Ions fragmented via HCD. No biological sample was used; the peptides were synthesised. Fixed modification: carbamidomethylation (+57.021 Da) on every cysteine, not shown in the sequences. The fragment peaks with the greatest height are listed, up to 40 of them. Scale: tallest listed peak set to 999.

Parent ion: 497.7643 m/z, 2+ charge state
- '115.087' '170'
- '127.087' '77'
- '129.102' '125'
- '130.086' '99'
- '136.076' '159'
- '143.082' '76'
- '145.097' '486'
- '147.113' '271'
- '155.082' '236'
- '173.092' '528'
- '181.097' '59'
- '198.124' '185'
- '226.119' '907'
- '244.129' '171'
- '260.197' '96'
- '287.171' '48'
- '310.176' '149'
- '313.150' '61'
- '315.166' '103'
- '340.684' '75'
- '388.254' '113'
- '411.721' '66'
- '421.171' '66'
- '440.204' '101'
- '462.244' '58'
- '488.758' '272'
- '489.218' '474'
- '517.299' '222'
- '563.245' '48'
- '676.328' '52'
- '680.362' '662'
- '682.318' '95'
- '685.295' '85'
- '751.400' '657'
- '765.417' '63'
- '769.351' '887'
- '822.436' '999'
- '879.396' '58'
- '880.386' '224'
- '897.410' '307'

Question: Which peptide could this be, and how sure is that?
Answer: ATAAYEQLK (99%)

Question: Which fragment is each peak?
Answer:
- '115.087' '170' int. AA-28
- '127.087' '77' unassigned
- '129.102' '125' y1-18
- '130.086' '99' y1-17
- '136.076' '159' Y immonium
- '143.082' '76' int. AA
- '145.097' '486' a2
- '147.113' '271' y1
- '155.082' '236' b2-18
- '173.092' '528' b2
- '181.097' '59' unassigned
- '198.124' '185' unassigned
- '226.119' '907' b3-18
- '244.129' '171' b3
- '260.197' '96' y2
- '287.171' '48' a4
- '310.176' '149' unassigned
- '313.150' '61' unassigned
- '315.166' '103' b4
- '340.684' '75' y5^2
- '388.254' '113' y3
- '411.721' '66' y7^2
- '421.171' '66' int. YEQ
- '440.204' '101' unassigned
- '462.244' '58' y8^2
- '488.758' '272' precursor-18^2
- '489.218' '474' unassigned
- '517.299' '222' y4
- '563.245' '48' unassigned
- '676.328' '52' unassigned
- '680.362' '662' y5
- '682.318' '95' unassigned
- '685.295' '85' unassigned
- '751.400' '657' y6
- '765.417' '63' unassigned
- '769.351' '887' unassigned
- '822.436' '999' y7
- '879.396' '58' unassigned
- '880.386' '224' unassigned
- '897.410' '307' unassigned